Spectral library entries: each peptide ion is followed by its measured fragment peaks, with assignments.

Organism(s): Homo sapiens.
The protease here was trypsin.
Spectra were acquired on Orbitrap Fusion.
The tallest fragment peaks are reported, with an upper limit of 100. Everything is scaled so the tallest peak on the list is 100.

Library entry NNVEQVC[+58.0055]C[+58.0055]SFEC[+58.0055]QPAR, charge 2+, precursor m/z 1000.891
160.550: 7
173.408: 11
173.420: 62
173.461: 9
175.117: 7 y1
176.331: 7
185.055: 7
229.092: 54 b2
311.134: 15 b3-17
328.160: 49 b3
343.207: 32 y3
357.177: 10 int(VEQ)
396.881: 7
417.390: 8
457.202: 10 b4
479.914: 9
585.261: 10 b5
632.275: 11 y5
667.306: 8 b6-17
684.332: 11 b6
761.319: 10 y6
856.685: 8
995.418: 17 y8
1156.439: 23 y9
1317.452: 100 y10
1416.516: 46 y11
1544.570: 20 y12
1673.613: 40 y13
Confidence: 0.99